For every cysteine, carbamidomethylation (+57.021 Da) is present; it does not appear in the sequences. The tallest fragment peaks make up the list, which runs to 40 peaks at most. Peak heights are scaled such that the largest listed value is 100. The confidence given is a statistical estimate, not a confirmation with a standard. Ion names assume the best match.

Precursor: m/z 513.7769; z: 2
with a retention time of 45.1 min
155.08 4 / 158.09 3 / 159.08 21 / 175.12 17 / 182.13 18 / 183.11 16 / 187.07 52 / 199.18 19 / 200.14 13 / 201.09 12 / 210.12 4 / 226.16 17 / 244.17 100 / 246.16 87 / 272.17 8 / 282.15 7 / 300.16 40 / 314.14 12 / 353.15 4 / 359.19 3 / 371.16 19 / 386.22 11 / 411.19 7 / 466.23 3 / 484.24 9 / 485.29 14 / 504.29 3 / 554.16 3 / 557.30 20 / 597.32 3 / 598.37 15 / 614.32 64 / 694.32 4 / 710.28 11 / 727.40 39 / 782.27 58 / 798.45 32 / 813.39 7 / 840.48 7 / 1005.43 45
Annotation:
244.17 y2
614.32 y6
187.07 b2
300.16 b3
727.40 y7
159.08 a2
557.30 y5
371.16 GPTD internal
226.16 y2-H2O
314.14 PTD internal
411.19 PTDP internal
840.48 y8
282.15 b3-H2O
155.08 GP internal
359.19 y3
Putative peptide: GELLGPTDPK (secure)
Modifications: none
Formula: C45H75N11O16
Calculated mass: 1025.5393 Da
Precursor error: -0.1 ppm
Cleavages seen: 6 of 9
Protein match: Nucleoside-diphosphate kinase (THAPSDRAFT_2386, B8BU77)
Residues: 210-219
Precursor neutral mass: 1025.539 Da
Order not shown by the fragments: G1-E2, P6-T7, P9-K10

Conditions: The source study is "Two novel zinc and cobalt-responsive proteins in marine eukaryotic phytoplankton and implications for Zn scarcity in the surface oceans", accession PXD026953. Recorded for this sample: organism: Thalassiosira pseudonana; strain: CCMP1335; material: whole cells; treatment: cobalt added (no zinc); time: log phase; medium: EDTA-buffered trace metal seawater medium. Protease used: trypsin. Instrument = Q Exactive.